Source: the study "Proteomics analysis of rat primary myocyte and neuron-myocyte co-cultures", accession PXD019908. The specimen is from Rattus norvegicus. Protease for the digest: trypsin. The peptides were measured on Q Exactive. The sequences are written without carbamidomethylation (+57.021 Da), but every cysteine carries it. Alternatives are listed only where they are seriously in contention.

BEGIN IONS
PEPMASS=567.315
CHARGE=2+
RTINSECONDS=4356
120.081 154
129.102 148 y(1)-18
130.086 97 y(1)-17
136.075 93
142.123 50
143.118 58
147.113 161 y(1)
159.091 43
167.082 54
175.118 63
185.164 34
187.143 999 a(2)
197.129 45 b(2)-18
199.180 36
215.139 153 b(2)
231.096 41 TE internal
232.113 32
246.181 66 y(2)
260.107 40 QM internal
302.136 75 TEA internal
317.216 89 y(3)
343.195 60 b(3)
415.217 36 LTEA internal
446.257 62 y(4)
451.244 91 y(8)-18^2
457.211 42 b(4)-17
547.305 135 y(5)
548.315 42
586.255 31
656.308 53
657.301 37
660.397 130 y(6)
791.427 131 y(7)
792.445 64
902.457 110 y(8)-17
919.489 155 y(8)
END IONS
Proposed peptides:
1. TIQMLTEAVK, high, 99%
Share of listed intensity explained: 77% | Bond coverage: 8 of 9 | From protein: Ryanodine receptor 2 (Ryr2, B0LPN4) | Position in protein: 1785-1794 | Species: Rattus norvegicus | Neutral mass: 1132.615 Da | Order not shown by the fragments: T1-I2